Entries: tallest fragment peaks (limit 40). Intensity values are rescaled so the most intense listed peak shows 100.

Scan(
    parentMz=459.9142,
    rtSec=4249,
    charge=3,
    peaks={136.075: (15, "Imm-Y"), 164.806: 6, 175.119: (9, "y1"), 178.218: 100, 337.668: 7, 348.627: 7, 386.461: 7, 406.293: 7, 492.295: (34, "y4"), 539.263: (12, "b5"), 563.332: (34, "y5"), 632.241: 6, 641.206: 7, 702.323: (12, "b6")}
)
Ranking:
1. NSHSLYLAGIFR [very likely, 90%]
Modified residues: none; Chemical formula: C63H96N18O17; Theoretical neutral mass: 1376.7201 Da; Intensity explained: 44%; Cleavages seen: 5 of 11; Organism: Homo sapiens; Neutral mass: 1376.721 Da; Residues whose order the peaks leave open: N1-L5, G9-F11

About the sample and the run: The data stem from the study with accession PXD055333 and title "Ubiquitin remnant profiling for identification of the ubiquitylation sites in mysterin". The specimen is from Homo sapiens. Protein cleavage by trypsin. Instrument: Orbitrap Fusion Lumos (fragmentation by HCD).